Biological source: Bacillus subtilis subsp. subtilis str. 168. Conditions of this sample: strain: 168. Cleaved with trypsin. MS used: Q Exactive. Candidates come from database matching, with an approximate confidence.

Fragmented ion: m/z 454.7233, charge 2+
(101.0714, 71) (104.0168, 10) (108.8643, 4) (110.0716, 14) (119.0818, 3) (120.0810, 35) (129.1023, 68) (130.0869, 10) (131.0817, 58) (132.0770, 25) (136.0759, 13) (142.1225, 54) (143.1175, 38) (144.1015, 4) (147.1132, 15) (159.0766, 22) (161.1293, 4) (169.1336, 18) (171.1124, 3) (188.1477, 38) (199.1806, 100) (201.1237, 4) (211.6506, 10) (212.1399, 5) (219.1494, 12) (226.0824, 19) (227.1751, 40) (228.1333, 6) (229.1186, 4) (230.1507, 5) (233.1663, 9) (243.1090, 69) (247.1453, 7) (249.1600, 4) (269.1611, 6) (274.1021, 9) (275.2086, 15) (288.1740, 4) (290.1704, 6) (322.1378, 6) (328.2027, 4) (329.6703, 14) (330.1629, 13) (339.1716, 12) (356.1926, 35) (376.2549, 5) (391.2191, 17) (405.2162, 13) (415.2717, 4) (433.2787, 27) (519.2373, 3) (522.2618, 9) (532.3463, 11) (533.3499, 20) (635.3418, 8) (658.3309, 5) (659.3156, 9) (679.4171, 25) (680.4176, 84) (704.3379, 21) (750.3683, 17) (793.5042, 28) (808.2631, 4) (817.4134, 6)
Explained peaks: 147.1132 y1 +K, 290.1704 y2 +E(me), 391.2191 y3 +T, 522.2618 y4 +M, 635.3418 y5 +L, 750.3683 y6 +D, 159.0766 b2 +SA, 274.1021 b3 +D, 129.1023 y1-H2O, 130.0869 y1-NH3, 131.0817 a2
Match: SADLMTE(me)K 0.40 or another sequence or form 0.60
Observed mass: 907.432 Da